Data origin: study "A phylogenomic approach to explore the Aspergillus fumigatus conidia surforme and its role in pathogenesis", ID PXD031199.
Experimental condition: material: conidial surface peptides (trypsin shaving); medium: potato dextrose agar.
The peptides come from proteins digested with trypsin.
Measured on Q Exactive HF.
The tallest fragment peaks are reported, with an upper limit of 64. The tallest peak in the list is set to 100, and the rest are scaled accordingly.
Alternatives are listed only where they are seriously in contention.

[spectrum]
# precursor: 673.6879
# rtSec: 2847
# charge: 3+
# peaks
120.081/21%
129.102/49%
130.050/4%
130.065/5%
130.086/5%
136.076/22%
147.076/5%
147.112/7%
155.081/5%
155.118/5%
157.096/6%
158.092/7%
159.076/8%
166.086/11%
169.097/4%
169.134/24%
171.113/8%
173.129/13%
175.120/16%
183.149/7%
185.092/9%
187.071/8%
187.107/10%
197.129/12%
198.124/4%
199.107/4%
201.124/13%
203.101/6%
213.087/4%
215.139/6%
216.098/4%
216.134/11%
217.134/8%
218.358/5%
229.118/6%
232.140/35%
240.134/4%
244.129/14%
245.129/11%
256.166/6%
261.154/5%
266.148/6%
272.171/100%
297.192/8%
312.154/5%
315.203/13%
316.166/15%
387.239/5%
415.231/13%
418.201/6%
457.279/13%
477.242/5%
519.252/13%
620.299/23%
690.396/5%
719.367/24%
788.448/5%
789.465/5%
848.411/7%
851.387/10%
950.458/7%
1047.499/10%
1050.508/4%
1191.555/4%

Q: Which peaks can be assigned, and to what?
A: 120.08 imm F | 158.09 y1-17 | 175.12 y1 | 198.12 b2-18 | 199.11 b2-17 | 216.13 b2 | 232.14 y2 | 256.17 int(VVG) | 297.19 b3-18 | 315.20 b3 | 316.17 int(PFA) | 415.23 int(VPFA) | 418.20 y4 | 519.25 y5 | 620.30 y6 | 719.37 y7 | 848.41 y8 | 1191.56 y12

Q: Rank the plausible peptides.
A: SKVPFAVVGANTEVTTADGR
Estimated confidence: 0.99
Next best: n/a

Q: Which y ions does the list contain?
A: y1, y2, y4, y5, y6, y7, y8 and y12.

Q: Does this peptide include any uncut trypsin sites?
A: Total missed: 1 (after K2).

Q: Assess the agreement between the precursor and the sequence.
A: m/z (calc) = 673.6884; error = -0.7 ppm.

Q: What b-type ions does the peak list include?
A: b2 and b3.